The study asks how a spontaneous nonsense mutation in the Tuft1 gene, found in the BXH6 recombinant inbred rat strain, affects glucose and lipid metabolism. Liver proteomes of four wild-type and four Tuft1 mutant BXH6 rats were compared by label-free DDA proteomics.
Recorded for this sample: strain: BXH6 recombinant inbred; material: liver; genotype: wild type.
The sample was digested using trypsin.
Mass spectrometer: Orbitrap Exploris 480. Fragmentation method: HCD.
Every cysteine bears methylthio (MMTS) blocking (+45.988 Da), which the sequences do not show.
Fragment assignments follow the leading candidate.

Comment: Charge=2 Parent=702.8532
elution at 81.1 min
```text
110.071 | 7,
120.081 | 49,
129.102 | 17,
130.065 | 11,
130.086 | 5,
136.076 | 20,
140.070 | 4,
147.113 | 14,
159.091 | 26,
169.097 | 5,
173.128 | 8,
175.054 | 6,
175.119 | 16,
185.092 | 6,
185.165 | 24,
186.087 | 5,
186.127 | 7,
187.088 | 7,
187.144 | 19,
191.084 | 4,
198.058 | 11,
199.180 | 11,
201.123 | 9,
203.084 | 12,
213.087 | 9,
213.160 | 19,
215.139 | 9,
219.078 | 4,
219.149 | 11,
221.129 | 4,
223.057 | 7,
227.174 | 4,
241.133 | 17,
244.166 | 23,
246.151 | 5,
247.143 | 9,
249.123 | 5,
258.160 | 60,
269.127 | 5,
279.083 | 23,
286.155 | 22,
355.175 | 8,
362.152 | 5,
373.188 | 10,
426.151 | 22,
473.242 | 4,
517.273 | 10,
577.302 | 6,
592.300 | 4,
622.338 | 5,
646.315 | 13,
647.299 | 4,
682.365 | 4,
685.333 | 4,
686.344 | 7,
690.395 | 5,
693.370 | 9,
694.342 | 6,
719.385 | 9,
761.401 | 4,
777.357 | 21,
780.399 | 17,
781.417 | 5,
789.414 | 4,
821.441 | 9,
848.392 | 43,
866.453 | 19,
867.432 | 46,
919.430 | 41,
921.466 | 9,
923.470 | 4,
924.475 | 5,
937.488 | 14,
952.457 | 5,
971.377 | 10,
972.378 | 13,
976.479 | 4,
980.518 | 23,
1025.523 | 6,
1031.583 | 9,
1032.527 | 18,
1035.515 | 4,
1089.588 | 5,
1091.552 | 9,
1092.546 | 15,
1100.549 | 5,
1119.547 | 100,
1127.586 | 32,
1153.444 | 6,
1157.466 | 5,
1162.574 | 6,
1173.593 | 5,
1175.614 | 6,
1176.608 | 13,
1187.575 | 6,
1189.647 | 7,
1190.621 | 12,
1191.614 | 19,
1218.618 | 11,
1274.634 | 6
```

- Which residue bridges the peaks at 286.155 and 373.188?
  Subtraction gives 87.033, which matches the residue mass of serine (S) (87.032).

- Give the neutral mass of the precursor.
  1403.692 Da, found by subtracting 1.00728 from the m/z and multiplying the difference by 2.

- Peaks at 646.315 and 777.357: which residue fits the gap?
  Here the gap is 131.042, a match for methionine (M) with its residue mass of 131.040.

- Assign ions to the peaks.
  159.091  imm W
175.119  y1
258.160  a2
286.155  b2
355.175  b3-18
373.188  b3
517.273  y5
646.315  y6
694.342  precursor-17^2
777.357  y7
848.392  y8
919.430  y9
1119.547  y11
1218.618  y12

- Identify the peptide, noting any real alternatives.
  1. WVSLAAMEAAEAR: 99%
Looks chimeric with: M[+15.9949]MFLSSATAFQR, 2+, precursor 703.34. Ions: b2 279.083, b3 426.151, y6 693.370, y7 780.399, y8 867.432, y9 980.518, y10 1127.586